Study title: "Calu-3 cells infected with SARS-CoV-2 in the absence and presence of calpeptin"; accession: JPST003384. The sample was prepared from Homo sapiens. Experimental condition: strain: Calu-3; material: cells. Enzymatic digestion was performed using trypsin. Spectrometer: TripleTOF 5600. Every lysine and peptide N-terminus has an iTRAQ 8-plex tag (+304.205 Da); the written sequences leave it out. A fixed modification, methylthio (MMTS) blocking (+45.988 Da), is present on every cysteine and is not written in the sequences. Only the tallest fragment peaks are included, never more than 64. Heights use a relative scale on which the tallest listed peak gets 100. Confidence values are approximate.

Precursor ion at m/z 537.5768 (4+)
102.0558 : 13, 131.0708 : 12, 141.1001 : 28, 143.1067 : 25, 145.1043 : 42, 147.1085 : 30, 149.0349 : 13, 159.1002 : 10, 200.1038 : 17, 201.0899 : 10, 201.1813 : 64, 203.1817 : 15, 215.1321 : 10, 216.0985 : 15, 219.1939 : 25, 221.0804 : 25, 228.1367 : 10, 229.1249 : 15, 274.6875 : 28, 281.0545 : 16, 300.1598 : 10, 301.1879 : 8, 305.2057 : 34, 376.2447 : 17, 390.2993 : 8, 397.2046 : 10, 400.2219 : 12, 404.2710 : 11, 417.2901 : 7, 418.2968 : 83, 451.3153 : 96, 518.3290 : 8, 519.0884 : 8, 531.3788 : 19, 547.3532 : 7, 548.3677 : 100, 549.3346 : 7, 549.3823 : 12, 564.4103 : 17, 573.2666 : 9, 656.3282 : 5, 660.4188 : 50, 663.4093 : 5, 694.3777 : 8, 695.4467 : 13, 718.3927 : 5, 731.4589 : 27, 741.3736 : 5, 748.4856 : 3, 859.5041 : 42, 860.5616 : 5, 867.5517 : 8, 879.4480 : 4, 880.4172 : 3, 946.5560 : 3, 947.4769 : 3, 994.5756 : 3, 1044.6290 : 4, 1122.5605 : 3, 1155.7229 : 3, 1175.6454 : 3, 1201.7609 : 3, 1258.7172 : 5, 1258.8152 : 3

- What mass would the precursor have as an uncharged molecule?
  It comes to 2146.278 Da, via (m/z − 1.00728) × 4.

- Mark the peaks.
  m/z 451.3153: y1 +K
m/z 548.3677: y2 +P
m/z 274.6875: y2²⁺
m/z 418.2968: b1 +L
m/z 531.3788: b2 +L
m/z 660.4188: b3 +E
m/z 731.4589: b4 +A
m/z 859.5041: b5 +Q
m/z 1258.7172: b10
m/z 390.2993: a1
m/z 200.1038: internal-AQ
m/z 216.0985: internal-TGG
m/z 102.0558: E immonium

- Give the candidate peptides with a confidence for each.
  - LLEAQIATGGIIDPK, probability 99%

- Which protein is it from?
  Desmoplakin (DSP, P15924), residues 2367 to 2381.

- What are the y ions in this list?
  y1 and y2.

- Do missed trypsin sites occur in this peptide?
  Zero.

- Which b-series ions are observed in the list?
  b1, b2, b3, b4, b5 and b10.